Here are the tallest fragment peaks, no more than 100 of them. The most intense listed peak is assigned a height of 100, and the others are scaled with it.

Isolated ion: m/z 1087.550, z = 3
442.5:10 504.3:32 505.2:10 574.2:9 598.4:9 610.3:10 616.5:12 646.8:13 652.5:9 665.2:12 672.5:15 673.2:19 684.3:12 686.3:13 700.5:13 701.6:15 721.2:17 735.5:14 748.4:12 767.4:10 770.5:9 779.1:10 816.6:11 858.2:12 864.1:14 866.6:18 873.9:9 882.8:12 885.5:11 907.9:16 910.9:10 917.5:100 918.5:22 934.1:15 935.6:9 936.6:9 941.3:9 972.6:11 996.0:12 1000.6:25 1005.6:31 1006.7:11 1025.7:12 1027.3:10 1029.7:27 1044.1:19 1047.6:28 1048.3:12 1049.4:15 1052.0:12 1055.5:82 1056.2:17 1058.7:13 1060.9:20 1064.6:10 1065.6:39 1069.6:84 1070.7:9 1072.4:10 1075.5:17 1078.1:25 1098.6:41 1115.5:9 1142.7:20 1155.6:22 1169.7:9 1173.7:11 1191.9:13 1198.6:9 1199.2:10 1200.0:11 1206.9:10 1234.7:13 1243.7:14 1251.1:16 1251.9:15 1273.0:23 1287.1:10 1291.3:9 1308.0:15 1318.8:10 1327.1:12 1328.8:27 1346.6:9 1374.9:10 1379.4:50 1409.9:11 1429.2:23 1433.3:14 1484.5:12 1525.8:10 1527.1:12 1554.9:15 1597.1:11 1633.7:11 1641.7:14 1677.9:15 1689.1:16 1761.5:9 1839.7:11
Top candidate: YLQVTLM[+15.9949]SIPVGESIGWEVHPETDQFLR
Match confidence: 90%
Chemical formula: C148H226N36O45S | Explained intensity: 23% | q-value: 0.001 | Protein: Cupin (H641_01376, U1F2Q0)
Marked peaks:
504.3: b4
505.2: b4 13C
700.5: b6-H2O or y18^3
864.1: y14^2
907.9: y15^2
1000.6: y17^2
1005.6: y8
1006.7: y8 13C
1047.6: b9-H2O
1065.6: b9
1098.6: y19^2
1142.7: y9
1198.6: y21^2
1243.7: b11-H2O
1318.8: b12
1328.8: y23^2
1379.4: y24^2

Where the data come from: Sampled organism(s): Cutibacterium granulosum DSM 20700. Digestion protease: trypsin. Run on Orbitrap Fusion Lumos, fragmented with CID. Fragments were measured at unit resolution, so match them within 0.5 m/z.